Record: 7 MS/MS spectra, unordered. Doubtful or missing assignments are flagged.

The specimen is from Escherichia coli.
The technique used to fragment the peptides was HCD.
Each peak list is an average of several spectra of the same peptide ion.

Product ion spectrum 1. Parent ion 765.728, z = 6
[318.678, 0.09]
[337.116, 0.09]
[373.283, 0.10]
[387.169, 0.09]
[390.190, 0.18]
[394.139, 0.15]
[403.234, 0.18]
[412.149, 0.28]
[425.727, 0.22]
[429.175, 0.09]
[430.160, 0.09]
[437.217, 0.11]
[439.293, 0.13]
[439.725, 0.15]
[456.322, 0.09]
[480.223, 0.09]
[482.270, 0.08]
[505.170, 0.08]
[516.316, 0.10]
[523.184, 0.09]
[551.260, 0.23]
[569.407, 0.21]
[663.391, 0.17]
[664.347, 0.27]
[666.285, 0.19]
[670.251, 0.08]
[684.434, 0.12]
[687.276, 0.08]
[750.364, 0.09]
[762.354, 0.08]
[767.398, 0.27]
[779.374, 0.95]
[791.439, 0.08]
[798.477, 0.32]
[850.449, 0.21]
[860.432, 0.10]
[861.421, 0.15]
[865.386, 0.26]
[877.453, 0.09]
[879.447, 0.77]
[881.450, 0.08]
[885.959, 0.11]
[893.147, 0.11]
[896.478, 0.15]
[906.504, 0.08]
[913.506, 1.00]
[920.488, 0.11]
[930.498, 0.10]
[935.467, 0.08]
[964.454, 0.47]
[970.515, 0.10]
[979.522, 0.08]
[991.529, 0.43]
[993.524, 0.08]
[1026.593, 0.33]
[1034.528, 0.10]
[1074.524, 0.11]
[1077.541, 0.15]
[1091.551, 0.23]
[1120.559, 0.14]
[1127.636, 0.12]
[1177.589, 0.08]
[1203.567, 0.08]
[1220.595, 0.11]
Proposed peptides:
* LGEHNIDVLEGNEQFINAAKIITHPNFN[Deamidated]GNTLDNDIMLIKL	25%
* LGEHNIDVLEGNEQFIN[Deamidated]AAKIITHPNFNGNTLDNDIMLIKL	20%
* LGEHNIDVLEGNEQFINAAKIITHPN[Deamidated]FNGNTLDNDIMLIKL	15%
* LGEHNIDVLEGN[Deamidated]EQFINAAKIITHPNFNGNTLDNDIMLIKL	15%
* something else	25%
The site of the modification is ambiguous.
Peak assignments under the best match:
373.283 y3
437.217 b4
551.260 b5
664.347 b6
779.374 b7
390.190 b7^2
439.725 b8^2
991.529 b9
1120.559 b10
1177.589 b11
1077.541 y19-17^2
762.354 b7-17
860.432 b8-18
429.175 internal-GNEQ
430.160 internal-EGNE
456.322 internal-KIIT
480.223 internal-HNID

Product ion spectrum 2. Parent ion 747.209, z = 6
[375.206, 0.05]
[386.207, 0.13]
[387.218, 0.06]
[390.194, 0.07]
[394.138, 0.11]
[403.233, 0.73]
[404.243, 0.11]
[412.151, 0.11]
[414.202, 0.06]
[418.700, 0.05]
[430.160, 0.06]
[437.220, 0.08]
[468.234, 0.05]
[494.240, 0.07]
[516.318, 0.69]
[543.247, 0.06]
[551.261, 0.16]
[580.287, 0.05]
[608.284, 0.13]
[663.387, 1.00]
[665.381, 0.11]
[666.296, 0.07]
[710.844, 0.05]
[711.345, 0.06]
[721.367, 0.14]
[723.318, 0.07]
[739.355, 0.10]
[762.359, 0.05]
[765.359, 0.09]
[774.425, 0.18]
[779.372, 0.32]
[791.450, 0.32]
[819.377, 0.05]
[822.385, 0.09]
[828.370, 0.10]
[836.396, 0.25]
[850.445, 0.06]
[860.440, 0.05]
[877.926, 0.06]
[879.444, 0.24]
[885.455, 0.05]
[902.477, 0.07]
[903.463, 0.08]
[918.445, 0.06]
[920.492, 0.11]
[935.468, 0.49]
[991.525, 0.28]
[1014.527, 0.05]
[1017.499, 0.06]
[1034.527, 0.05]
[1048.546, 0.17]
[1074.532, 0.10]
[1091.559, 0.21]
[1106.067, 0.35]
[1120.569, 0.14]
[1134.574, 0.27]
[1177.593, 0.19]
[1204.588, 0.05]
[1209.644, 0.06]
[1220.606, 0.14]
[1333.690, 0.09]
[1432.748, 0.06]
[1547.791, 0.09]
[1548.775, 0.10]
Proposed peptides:
* LGEHNIDVLEGNEQFIN[Deamidated]AAKIITHPNFN[Deamidated]GNTLDN[Deamidated]DIMLIK	10%
* LGEHNIDVLEGNEQFIN[Deamidated]AAKIITHPN[Deamidated]FN[Deamidated]GNTLDNDIMLIK	10%
* LGEHNIDVLEGNEQFIN[Deamidated]AAKIITHPNFN[Deamidated]GN[Deamidated]TLDNDIMLIK	5%
* LGEHNIDVLEGNEQFINAAKIITHPN[Deamidated]FN[Deamidated]GNTLDN[Deamidated]DIMLIK	5%
* something else	70%
The site of the modification is ambiguous.
Peak assignments under the best match:
437.220 b4
551.261 b5
779.372 b7
390.194 b7^2
991.525 b9
1120.569 b10
1177.593 b11
710.844 b13^2
1134.574 y20-17^2
860.440 b8-18
580.287 b11-18^2
711.345 b13^2 13C

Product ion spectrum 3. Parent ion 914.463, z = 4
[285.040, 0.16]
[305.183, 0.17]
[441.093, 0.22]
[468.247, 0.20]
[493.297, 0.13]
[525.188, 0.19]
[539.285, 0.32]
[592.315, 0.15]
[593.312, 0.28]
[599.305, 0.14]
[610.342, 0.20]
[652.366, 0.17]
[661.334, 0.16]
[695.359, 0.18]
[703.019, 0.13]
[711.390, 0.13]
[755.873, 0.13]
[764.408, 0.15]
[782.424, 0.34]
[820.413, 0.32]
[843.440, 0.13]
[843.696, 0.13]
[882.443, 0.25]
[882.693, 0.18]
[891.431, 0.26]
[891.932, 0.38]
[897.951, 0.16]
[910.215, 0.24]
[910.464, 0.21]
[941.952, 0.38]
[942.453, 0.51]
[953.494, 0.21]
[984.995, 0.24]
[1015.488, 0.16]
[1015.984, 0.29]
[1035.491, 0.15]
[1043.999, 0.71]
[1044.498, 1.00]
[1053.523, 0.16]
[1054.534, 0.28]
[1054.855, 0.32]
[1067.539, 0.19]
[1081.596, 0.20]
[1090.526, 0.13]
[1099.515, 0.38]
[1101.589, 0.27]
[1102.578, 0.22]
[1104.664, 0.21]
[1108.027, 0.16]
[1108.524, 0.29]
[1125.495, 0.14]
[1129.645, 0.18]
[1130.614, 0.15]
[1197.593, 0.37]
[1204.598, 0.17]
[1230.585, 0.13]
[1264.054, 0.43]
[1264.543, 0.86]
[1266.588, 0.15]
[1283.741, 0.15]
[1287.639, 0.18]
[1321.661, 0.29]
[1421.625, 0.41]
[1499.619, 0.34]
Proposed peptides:
* KHNLPHNSLN[Deamidated]FVFHGGSGSTAQEIKDSVSYGVVK	40%
* KHNLPHN[Deamidated]SLNFVFHGGSGSTAQEIKDSVSYGVVK	15%
* KHN[Deamidated]LPHNSLNFVFHGGSGSTAQEIKDSVSYGVVK	5%
* something else	40%
The site of the modification is ambiguous.
Peak assignments under the best match:
652.366 y6
953.494 y9
1081.596 y10
984.995 y20^2
1053.523 y21^2
1054.855 y30^3
882.443 y33^4
493.297 b4
468.247 b12^3
1287.639 b24^2
1044.498 y21-18^2
910.464 b8-18
891.932 b16-18^2
910.215 p-17^4
882.693 y33^4 13C

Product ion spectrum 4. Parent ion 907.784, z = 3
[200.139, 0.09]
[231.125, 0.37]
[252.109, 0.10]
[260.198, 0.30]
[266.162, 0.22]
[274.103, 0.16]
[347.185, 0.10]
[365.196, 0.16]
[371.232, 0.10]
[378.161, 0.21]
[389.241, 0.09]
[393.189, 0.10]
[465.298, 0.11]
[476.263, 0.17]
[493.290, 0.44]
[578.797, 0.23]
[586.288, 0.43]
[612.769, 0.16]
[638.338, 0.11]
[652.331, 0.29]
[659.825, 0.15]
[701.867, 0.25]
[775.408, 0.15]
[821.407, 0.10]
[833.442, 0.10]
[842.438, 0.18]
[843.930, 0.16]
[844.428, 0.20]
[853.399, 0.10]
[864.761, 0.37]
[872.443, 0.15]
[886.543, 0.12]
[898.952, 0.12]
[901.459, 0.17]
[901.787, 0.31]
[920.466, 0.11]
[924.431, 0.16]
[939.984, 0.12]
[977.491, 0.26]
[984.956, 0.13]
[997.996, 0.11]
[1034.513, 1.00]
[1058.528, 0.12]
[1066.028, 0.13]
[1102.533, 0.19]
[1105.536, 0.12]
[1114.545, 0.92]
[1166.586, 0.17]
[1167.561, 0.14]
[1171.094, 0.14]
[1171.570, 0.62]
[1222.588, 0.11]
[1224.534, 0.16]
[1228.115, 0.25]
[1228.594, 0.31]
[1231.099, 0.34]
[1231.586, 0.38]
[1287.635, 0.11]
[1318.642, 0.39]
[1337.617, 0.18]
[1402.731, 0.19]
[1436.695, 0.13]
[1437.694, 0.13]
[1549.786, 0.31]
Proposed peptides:
* KHNLPHN[Deamidated]SLN[Deamidated]FVFHGGSGSTAQEIK	70%
* KHN[Deamidated]LPHN[Deamidated]SLNFVFHGGSGSTAQEIK	20%
* KHN[Deamidated]LPHNSLN[Deamidated]FVFHGGSGSTAQEIK	10%
The site of the modification is ambiguous.
Peak assignments under the best match:
260.198 y2
389.241 y3
833.442 y8
920.466 y9
977.491 y10
1034.513 y11
1171.570 y12
586.288 y12^2
1318.642 y13
659.825 y13^2
997.996 y19^2
1228.594 y23^2
266.162 b2
493.290 b4
842.438 b7
844.428 b14^2
901.459 b16^2
1231.586 b23^2
371.232 y3-18
476.263 b4-17
1287.635 b11-17
1058.528 b20-18^2
1222.588 b23-18^2
465.298 a4
901.787 p-18^3
252.109 internal-HN
365.196 internal-HNL

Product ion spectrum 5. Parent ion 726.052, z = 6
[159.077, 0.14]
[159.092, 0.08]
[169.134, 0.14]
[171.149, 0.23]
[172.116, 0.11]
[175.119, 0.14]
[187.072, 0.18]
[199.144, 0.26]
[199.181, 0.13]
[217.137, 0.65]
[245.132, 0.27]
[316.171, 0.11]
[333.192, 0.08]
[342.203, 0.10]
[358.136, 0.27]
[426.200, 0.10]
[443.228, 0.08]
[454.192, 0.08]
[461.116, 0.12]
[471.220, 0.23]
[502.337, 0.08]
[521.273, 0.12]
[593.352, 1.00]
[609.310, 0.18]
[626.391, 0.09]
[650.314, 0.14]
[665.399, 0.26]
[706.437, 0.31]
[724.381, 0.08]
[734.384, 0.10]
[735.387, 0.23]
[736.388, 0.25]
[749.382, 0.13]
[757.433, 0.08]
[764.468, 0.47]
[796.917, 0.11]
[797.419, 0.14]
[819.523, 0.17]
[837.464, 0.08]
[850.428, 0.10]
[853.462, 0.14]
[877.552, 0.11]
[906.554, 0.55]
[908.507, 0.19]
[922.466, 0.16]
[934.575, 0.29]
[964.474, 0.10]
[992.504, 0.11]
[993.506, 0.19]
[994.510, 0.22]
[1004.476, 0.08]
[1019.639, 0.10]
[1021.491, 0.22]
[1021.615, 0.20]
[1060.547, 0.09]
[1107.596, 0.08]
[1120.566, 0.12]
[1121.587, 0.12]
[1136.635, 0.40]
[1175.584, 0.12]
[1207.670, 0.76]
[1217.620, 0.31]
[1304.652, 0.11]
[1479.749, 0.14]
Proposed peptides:
* LGPNGAGKTTTFYM[Oxidation]VVGIVPRDAGNIIIDDDDISLLPLHAR	60%
* something else	40%
Peak assignments:
175.119 y1
593.352 y5
706.437 y6
819.523 y7
906.554 y8
1019.639 y9
1479.749 y13
796.917 y14^2
853.462 y15^2
342.203 internal-IID
358.136 internal-DAGN
461.116 internal-DDDD
797.419 y14^2 13C

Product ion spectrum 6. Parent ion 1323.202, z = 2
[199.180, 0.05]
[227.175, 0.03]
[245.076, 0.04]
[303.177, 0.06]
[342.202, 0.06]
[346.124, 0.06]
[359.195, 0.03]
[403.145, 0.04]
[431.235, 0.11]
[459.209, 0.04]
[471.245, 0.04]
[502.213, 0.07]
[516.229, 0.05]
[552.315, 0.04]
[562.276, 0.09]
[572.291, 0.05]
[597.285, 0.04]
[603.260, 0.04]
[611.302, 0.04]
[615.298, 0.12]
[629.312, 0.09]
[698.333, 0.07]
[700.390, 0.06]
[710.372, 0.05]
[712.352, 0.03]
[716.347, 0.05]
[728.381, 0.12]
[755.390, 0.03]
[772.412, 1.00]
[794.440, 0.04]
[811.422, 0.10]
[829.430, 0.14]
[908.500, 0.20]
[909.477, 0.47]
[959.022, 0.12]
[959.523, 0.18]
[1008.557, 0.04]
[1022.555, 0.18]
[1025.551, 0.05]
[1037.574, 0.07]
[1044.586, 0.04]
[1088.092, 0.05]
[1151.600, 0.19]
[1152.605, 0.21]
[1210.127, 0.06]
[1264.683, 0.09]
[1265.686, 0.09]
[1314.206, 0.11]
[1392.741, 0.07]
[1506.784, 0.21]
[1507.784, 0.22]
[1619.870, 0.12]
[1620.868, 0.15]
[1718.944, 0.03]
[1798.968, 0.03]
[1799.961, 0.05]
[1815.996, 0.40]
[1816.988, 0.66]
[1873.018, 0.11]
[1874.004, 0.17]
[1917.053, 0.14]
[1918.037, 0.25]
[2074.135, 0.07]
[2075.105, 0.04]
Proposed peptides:
* LIDETGVTPVIN[Deamidated]QIELHPLMQQR	99%
Peak assignments:
303.177 y2
431.235 y3
562.276 y4
772.412 y6
909.477 y7
1022.555 y8
1151.600 y9
1264.683 y10
1392.741 y11
1507.784 y12
1620.868 y13
1816.988 y15
1918.037 y16
959.523 y16^2
2074.135 y18
1037.574 y18^2
1088.092 y19^2
1152.605 y20^2
1210.127 y21^2
227.175 b2
342.202 b3
471.245 b4
572.291 b5
629.312 b6
728.381 b7
829.430 b8
1025.551 b10
1874.004 b17
755.390 y6-17
1798.968 y15-18
1799.961 y15-17
611.302 b6-18
710.372 b7-18
811.422 b8-18
1718.944 b16-18
199.180 a2
700.390 a7
1314.206 p-18^2
245.076 internal-DE
346.124 internal-DET
359.195 internal-TGVT
403.145 internal-DETG
459.209 internal-IDET
1265.686 y10 13C
2075.105 y18 13C

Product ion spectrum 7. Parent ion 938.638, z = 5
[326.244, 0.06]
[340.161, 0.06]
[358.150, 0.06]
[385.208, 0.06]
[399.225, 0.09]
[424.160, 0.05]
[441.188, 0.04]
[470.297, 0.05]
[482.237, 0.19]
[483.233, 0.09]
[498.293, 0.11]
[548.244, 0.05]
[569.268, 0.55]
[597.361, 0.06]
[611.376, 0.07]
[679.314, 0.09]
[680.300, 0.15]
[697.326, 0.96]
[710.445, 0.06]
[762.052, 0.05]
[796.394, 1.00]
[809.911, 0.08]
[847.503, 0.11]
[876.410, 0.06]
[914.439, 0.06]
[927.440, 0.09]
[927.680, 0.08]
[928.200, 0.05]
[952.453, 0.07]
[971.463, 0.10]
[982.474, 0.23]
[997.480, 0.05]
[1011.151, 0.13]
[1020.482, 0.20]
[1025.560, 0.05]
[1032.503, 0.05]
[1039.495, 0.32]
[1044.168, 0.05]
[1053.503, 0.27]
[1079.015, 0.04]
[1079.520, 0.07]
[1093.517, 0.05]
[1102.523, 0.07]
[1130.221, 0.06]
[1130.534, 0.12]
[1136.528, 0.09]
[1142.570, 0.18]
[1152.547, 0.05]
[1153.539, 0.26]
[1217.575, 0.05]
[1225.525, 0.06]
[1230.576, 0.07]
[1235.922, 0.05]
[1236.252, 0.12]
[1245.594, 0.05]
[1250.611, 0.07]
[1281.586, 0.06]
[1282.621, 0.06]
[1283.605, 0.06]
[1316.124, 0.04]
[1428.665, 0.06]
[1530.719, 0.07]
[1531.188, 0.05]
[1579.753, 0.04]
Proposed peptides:
* LGLDVLVHGEAERN[Deamidated]DM[Oxidation]VEYFGEHLDGFVFTQN[Deamidated]GWVQSYGSR	70%
* LGLDVLVHGEAERNDM[Oxidation]VEYFGEHLDGFVFTQ[Deamidated]N[Deamidated]GWVQSYGSR	20%
* something else	10%
The site of the modification is ambiguous.
Peak assignments under the best match:
482.237 y4
569.268 y5
697.326 y6
796.394 y7
982.474 y8
1039.495 y9
1530.719 y13
399.225 b4
498.293 b5
611.376 b6
710.445 b7
847.503 b8
1079.520 b19^2
914.439 b24^3
1428.665 b25^2
1136.528 b30^3
1217.575 b32^3
679.314 y6-18
680.300 y6-17
340.161 y6-18^2
483.233 y8-17^2
470.297 a5
385.208 internal-GLDV